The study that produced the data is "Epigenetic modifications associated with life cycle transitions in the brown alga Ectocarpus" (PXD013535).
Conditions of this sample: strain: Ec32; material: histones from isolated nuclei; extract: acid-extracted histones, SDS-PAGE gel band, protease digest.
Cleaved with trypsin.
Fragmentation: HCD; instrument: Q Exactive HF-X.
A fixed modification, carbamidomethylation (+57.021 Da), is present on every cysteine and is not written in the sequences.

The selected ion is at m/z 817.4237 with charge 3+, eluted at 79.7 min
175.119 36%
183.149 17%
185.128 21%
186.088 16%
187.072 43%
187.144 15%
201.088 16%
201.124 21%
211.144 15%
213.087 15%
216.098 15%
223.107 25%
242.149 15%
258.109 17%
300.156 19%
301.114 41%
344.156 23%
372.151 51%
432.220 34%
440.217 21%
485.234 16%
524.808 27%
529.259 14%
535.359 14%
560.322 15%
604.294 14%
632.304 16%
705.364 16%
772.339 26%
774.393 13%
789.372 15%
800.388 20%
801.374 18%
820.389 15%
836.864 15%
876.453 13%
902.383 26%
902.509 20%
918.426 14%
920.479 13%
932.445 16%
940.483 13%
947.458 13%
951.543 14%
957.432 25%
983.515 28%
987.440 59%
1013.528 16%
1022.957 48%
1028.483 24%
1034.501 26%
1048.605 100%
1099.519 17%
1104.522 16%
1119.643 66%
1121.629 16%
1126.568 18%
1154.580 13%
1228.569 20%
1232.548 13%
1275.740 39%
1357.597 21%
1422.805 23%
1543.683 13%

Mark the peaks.
y4 at 535.359, y8 at 951.543, y9 +P at 1048.605, y9²⁺ at 524.808, y10 +A at 1119.643, y10²⁺ at 560.322, y12 +GV at 1275.740, y13 +F at 1422.805, y19²⁺ at 983.515, b2 +GE at 187.072, b3 +N at 301.114, b4 +A at 372.151, b5 +L at 485.234, b10 at 957.432, b11 +A at 1028.483, b13 +FG at 1232.548, a4 at 344.156, int(AGE) at 258.109

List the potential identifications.
1. GENALSQAGEAFGVAPSTIDFLKK: near certain